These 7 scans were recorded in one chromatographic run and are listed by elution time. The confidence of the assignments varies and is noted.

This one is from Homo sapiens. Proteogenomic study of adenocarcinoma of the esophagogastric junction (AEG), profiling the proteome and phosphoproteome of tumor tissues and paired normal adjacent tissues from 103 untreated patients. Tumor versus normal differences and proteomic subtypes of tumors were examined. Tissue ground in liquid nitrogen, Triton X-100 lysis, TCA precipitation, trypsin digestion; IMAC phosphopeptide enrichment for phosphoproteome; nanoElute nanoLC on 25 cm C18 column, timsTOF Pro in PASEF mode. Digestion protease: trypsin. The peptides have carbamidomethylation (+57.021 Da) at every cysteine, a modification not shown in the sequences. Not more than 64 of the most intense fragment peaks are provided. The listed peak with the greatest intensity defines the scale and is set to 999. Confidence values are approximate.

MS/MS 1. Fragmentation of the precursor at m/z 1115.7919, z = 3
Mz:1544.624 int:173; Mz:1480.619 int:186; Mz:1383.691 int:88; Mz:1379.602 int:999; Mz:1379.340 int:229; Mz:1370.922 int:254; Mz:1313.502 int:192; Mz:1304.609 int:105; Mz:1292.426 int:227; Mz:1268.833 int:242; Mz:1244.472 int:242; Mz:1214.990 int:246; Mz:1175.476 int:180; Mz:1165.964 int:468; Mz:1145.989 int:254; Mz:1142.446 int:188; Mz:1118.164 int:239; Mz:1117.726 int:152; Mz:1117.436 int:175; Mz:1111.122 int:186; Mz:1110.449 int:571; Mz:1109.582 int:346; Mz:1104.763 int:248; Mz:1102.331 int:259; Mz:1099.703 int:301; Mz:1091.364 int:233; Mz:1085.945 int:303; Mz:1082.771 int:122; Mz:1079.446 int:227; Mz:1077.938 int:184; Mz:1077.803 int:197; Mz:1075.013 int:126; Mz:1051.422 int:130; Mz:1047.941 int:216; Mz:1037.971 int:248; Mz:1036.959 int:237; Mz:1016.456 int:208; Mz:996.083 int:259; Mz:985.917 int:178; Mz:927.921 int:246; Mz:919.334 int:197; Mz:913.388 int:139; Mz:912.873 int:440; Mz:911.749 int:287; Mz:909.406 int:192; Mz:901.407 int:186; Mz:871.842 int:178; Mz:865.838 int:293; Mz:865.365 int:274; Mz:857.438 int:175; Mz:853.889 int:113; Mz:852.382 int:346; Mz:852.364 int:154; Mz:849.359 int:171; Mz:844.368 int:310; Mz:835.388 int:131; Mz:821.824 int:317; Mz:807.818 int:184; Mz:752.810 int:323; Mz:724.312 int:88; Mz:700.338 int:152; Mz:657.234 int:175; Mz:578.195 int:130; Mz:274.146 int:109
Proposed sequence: RGTGAGGDSGPEEDY(+79.97)LSLGAEACNFM(+15.99)QSSSAK (prob. 25%) or RGTGAGGDS(+79.97)GPEEDYLSLGAEACNFM(+15.99)QSSSAK (prob. 20%) or RGTGAGGDSGPEEDYLS(+79.97)LGAEACNFM(+15.99)QSSSAK (prob. 10%)
Ions assigned, assuming the first:
  821.824 b_16(2+)
  852.364 y_16(2+)
  901.407 y_8
  912.873 b_18-H2O(2+)
  985.917 b_20(2+)
  1079.446 y_19-NH3(2+)
  1085.945 b_22(2+)
  1165.964 b_23(2+)
  1175.476 y_10

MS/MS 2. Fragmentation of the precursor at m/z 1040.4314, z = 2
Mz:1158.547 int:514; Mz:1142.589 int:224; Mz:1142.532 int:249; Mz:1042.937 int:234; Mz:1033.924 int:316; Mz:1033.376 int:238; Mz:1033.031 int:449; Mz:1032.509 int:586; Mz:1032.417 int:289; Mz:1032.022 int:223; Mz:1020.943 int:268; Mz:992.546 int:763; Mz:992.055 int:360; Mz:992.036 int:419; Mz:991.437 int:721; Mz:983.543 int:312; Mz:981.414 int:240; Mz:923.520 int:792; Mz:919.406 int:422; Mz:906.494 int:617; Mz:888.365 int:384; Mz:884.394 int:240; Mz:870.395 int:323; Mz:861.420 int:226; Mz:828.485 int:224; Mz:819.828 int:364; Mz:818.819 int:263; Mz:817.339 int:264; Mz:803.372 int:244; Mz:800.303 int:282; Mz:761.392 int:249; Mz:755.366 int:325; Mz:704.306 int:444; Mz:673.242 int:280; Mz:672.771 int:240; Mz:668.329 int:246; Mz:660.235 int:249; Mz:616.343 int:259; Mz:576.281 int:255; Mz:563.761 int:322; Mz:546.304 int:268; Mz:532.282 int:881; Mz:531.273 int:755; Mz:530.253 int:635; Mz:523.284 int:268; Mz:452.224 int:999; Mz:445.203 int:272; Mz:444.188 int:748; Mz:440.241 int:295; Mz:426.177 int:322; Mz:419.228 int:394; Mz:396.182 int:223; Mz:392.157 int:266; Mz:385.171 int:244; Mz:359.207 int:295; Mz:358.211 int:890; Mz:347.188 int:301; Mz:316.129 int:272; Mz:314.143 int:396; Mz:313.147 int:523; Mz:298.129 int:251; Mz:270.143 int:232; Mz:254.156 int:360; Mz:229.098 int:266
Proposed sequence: MPSQPLTDS(+79.97)MEDFYPNK (prob. 80%) or MPSQPLT(+79.97)DSMEDFYPNK (prob. 5%)
From protein: Leucine-rich repeat and calponin homology domain-containing protein 2 (LRCH2, Q5VUJ6)
Ions assigned, assuming the first:
  229.098 b_2
  316.129 b_3
  358.211 y_3
  426.177 b_4-H2O
  444.188 b_4
  668.329 y_5
  755.366 b_7
  818.819 y_13(2+)
  870.395 b_8
  991.437 precursor-H3PO4(2+)

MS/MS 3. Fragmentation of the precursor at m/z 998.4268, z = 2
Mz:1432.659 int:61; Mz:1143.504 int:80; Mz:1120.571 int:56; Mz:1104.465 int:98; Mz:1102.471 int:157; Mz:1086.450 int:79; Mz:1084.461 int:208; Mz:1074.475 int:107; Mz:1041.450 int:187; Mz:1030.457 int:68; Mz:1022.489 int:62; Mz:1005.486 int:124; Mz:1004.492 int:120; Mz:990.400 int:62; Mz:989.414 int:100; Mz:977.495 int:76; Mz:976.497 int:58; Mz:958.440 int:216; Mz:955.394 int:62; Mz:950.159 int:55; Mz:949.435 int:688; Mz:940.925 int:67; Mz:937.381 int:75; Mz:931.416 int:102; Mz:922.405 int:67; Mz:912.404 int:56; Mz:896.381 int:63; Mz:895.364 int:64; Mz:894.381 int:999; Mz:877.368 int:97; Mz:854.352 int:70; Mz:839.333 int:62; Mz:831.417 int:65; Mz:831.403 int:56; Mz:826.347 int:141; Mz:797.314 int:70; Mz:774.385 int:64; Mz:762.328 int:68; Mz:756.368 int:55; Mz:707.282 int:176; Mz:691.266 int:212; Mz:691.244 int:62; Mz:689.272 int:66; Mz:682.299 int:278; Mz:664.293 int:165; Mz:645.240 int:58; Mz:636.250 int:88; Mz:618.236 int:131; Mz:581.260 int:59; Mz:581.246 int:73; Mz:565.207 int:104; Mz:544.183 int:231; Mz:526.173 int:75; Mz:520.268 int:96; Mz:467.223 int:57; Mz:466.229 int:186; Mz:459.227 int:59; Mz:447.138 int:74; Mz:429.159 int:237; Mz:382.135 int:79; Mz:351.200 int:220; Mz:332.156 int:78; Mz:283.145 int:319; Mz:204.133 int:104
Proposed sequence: RGS(+79.97)PSAAFTFPDTDDFGK (prob. 95%)
Molecular formula: C85H123N22O32P
Calculated monoisotopic mass: 1994.8411 Da
Explained intensity: 61%
From protein: Tetratricopeptide repeat protein 7A (TTC7A, Q9ULT0)
Order taken from the database: R1-S5, P11-D12, G17-K18
Ions assigned:
  204.133 y_2
  351.200 y_3
  429.159 PDTD internal
  466.229 y_4
  544.183 PDTDD internal
  565.207 b_5
  581.260 y_5
  618.236 b_6-H2O
  636.250 b_6
  664.293 y_6-H2O
  682.299 y_6
  689.272 b_7-H2O
  707.282 b_7
  756.368 b_8-H3PO4
  854.352 b_8
  877.368 y_8-NH3
  894.381 y_8
  937.381 b_9-H2O
  949.435 precursor-H3PO4(2+)
  955.394 b_9
  989.414 precursor-H2O(2+)
  1004.492 b_10-H3PO4
  1041.450 y_9
  1074.475 a_10
  1084.461 b_10-H2O
  1102.471 b_10
  1432.659 b_14-H3PO4

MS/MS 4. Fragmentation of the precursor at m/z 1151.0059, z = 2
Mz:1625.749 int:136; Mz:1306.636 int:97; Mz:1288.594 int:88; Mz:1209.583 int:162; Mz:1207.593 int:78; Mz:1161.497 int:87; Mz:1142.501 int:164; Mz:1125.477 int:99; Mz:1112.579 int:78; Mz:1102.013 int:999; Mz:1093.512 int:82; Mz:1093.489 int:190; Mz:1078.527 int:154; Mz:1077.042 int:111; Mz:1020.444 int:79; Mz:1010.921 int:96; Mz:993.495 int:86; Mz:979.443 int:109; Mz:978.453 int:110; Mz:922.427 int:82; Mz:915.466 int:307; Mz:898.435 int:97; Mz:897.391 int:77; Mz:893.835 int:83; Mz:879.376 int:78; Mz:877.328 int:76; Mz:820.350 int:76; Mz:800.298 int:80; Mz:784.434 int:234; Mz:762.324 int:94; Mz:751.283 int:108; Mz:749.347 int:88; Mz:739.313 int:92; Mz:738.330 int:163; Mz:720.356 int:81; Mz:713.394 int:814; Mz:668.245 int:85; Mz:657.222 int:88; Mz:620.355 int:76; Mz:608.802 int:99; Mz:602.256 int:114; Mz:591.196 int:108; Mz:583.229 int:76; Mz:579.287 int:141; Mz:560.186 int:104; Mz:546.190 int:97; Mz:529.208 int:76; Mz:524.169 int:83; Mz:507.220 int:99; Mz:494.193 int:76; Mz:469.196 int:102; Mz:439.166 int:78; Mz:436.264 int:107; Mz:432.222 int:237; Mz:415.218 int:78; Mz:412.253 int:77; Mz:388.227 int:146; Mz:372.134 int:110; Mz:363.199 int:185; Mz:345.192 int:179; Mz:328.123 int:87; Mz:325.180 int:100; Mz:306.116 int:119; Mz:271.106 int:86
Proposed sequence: KAYS(+79.97)FCGTVEYMAPEVVNR (prob. 70%) or KAYSFCGT(+79.97)VEYMAPEVVNR (prob. 25%)
Ions assigned, assuming the first:
  345.192 b_3-H2O
  363.199 b_3
  388.227 y_3
  432.222 b_4-H3PO4
  579.287 b_5-H3PO4
  713.394 y_6
  739.313 b_6-H3PO4
  784.434 y_7
  897.391 b_8-H3PO4
  898.435 y_8-NH3
  915.466 y_8
  1078.527 y_9
  1102.013 precursor-H3PO4(2+)
  1125.477 b_10-H3PO4
  1142.501 precursor-NH3(2+)
  1207.593 y_10
  1306.636 y_11

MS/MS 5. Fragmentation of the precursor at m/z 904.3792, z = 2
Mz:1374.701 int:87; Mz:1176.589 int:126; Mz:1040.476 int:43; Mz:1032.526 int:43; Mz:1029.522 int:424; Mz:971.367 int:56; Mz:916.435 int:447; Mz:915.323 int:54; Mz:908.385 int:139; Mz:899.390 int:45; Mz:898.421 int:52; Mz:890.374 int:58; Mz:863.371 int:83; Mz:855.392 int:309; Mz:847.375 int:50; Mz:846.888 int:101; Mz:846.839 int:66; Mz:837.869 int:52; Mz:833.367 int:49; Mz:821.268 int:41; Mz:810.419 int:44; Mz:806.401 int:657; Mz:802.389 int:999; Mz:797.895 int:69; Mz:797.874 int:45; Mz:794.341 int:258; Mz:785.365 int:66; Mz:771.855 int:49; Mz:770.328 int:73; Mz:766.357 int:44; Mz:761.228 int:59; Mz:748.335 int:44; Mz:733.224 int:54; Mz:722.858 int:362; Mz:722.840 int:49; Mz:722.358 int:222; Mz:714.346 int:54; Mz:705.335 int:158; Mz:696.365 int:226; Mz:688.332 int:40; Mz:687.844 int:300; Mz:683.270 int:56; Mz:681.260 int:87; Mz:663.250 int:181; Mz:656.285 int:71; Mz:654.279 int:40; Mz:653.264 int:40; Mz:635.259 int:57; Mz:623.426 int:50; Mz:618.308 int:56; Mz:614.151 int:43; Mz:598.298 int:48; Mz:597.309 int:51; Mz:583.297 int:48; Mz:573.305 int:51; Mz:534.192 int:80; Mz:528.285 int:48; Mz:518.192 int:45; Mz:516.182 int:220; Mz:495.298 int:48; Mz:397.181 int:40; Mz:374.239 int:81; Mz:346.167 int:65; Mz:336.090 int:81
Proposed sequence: S(+79.97)VS(+79.97)PTFLNPSDENLK (prob. 99%)
Molecular formula: C72H116N18O32P2
Calculated monoisotopic mass: 1806.7478 Da
Explained intensity: 59%
From protein: A-kinase anchor protein 11 (AKAP11, Q9UKA4)
Order taken from the database: S1-S3, P4-T5, D11-E12, N13-K15
Ions assigned:
  336.090 b_3-H3PO4
  374.239 y_3
  534.192 b_5-H3PO4
  573.305 PTFLN internal
  614.151 b_5-H2O
  618.308 y_5
  656.285 PSDENL internal
  681.260 b_6-H3PO4
  687.844 y_12(2+)
  705.335 y_6
  722.358 y_13-H3PO4(2+)
  722.858 y_13-H3PO4(2+) isotope
  761.228 b_6-H2O
  785.365 y_7-NH3
  794.341 b_7-H3PO4
  802.389 y_7
  855.392 precursor-H3PO4(2+)
  898.421 y_8-H2O
  908.385 b_8-H3PO4
  916.435 y_8
  1029.522 y_9
  1176.589 y_10
  1374.701 y_12

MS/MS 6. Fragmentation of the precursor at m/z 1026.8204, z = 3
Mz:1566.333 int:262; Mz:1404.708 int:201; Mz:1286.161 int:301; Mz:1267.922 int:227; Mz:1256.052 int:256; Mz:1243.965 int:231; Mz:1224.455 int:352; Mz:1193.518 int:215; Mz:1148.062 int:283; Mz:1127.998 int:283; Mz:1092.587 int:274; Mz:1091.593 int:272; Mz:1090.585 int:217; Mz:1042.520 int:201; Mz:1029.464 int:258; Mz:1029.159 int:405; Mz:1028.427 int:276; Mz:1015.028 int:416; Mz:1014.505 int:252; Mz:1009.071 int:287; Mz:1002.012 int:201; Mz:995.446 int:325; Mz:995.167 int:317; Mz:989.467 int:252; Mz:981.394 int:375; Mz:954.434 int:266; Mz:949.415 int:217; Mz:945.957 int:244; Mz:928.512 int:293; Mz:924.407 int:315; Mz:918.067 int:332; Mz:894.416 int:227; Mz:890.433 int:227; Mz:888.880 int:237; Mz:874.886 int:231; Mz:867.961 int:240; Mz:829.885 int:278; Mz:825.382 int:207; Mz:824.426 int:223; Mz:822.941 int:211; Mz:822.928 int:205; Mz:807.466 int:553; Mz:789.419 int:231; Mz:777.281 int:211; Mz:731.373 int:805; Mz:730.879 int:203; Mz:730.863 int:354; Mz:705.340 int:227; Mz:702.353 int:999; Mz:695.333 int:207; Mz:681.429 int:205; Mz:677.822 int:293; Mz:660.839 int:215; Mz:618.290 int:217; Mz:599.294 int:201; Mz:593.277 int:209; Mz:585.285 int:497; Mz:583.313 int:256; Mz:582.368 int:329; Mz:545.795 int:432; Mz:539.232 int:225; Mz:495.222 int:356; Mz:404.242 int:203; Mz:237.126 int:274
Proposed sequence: LSLTS(+79.97)DPEEGDPLALGPESPGEPQPPQLK (prob. 35%) or LS(+79.97)LTSDPEEGDPLALGPESPGEPQPPQLK (prob. 35%) or LSLT(+79.97)SDPEEGDPLALGPESPGEPQPPQLK (prob. 15%)
From protein: FK506-binding protein 15 (FKBP15, Q5T1M5)
Ions assigned, assuming the first:
  404.242 y_7(2+)
  545.795 y_10(2+)
  582.368 y_5
  599.294 b_6-H3PO4
  702.353 y_13(2+)
  730.879 y_14(2+)
  807.466 y_7
  822.928 y_16(2+)
  825.382 b_8-H3PO4
  954.434 b_9-H3PO4
  1090.585 y_10
  1091.593 y_10 isotope
  1092.587 y_10 2nd isotope
  1224.455 b_11

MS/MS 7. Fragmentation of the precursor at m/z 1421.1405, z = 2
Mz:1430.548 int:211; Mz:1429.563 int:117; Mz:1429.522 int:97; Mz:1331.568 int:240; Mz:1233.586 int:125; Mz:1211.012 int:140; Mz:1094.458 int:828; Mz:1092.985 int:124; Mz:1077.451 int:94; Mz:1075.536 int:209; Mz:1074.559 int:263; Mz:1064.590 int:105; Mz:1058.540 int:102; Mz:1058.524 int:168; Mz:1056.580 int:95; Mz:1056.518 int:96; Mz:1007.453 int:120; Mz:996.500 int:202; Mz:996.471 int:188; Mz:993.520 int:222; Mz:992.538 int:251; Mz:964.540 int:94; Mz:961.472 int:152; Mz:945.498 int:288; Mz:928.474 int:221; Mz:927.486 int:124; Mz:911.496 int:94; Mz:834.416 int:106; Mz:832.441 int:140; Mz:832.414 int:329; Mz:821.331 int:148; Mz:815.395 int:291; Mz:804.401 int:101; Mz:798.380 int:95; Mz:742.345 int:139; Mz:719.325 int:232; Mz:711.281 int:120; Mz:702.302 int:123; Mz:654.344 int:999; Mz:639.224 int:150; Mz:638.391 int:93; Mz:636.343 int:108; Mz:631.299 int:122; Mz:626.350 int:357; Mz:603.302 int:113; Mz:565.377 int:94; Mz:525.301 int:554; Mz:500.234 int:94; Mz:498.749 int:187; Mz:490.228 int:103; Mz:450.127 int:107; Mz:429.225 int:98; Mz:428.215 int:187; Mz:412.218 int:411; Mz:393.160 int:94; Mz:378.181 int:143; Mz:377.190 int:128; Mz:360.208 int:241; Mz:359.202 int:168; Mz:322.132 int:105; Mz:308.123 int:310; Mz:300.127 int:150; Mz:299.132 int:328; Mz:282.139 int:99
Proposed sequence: SGYIPSNILEPLQPGT(+79.97)PGTQGQS(+79.97)PSR (prob. 90%)
Molecular formula: C116H187N33O46P2
Calculated monoisotopic mass: 2840.2783 Da
Explained intensity: 50%
From protein: Epidermal growth factor receptor kinase substrate 8-like protein 3 (EPS8L3, Q8TE67)
Order taken from the database: S1-Y3, I4-N7, P11-Q13, P14-T16, P17-Q20, G21-S23, P24-R26
Ions assigned:
  299.132 PSN internal
  308.123 b_3
  359.202 y_3
  412.218 IPSN internal
  525.301 PSNIL internal
  654.344 PSNILE internal
  702.302 b_7-NH3
  711.281 y_6
  719.325 b_7
  815.395 b_8-NH3
  821.331 y_7-H2O
  832.414 b_8
  927.486 b_9-H2O
  928.474 b_9-NH3
  945.498 b_9
  1056.518 b_10-H2O
  1074.559 b_10
  1094.458 y_10
  1331.568 y_13-H3PO4
  1429.563 y_13